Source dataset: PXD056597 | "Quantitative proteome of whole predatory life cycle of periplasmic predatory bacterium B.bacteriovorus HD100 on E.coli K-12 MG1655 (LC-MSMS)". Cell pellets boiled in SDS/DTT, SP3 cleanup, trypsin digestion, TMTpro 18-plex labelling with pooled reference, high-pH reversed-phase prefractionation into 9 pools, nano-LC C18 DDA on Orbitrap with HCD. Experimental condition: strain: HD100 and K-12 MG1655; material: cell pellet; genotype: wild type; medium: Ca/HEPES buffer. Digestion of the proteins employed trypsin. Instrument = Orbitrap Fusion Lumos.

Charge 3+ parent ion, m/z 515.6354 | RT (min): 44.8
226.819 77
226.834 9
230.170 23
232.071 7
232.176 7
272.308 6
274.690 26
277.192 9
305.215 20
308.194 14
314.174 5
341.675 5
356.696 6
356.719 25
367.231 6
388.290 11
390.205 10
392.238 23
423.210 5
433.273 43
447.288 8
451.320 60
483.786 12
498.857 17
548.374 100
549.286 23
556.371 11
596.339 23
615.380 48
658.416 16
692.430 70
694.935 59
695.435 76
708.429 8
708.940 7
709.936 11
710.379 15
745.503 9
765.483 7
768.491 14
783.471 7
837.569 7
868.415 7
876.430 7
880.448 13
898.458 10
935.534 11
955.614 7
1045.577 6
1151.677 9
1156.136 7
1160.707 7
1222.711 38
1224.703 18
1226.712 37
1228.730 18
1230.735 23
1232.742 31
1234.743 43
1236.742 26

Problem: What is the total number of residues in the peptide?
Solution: The peptide has 8 residues.

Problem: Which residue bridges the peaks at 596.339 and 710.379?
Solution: The interval measures 114.040 and matches asparagine (N), residue mass 114.043.

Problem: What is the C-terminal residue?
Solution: K, that is, lysine.

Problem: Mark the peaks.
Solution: 451.320 [y1], 548.374 [y2], 274.690 [y2²⁺], 433.273 [b1], 596.339 [b2], 710.379 [b3], 898.458 [b5], 880.448 [b5-H2O], 305.215 [tag ion]

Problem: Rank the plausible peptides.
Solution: [+304.2071]-QYNSTVPK[+304.2071]
Certainty: near certain, 99%

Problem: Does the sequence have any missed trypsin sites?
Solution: No site was missed.